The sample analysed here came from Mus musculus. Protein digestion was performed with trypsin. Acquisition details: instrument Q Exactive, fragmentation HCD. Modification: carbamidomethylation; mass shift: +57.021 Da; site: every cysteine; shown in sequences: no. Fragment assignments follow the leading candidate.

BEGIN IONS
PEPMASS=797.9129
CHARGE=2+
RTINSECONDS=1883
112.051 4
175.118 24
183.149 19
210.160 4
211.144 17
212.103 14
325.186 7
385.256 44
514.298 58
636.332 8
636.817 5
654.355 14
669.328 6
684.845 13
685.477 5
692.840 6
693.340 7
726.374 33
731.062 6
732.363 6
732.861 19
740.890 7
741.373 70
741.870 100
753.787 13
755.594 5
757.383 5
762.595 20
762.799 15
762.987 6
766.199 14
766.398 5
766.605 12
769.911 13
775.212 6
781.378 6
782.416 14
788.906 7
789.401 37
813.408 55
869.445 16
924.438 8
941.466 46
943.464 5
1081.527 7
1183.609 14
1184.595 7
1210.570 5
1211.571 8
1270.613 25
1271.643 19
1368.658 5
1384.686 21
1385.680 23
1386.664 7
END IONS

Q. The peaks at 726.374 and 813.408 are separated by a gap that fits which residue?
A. The spacing of 87.034 matches serine (S), whose residue mass is 87.032.

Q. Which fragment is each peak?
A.
  175.118 y(1)
  385.256 y(3)
  514.298 y(4)
  726.374 y(6)
  813.408 y(7)
  941.466 y(8)
  1183.609 y(9)
  1384.686 y(11)
  692.840 y(11)(2+)
  741.373 y(12)(2+)
  211.144 b(2)
  325.186 b(3)
  654.355 b(5)
  782.416 b(6)
  869.445 b(7)
  1081.527 b(9)
  1210.570 b(10)
  924.438 y(8)-NH3
  732.363 y(12)-H2O(2+)
  732.861 y(12)-NH3(2+)
  183.149 a(2)
  788.906 prec-H2O(2+)
  789.401 prec-NH3(2+)
  212.103 internal PN
  669.328 internal PNSK(gg)Q
  693.340 y(11)(2+)+i
  741.870 y(12)(2+)+i
  1211.571 b(10)+i
  1385.680 y(11)+i

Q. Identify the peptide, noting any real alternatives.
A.
* LPNSK(gg)QSPDEPLR, 99%

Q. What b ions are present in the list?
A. b2, b3, b5, b6, b7, b9 and b10.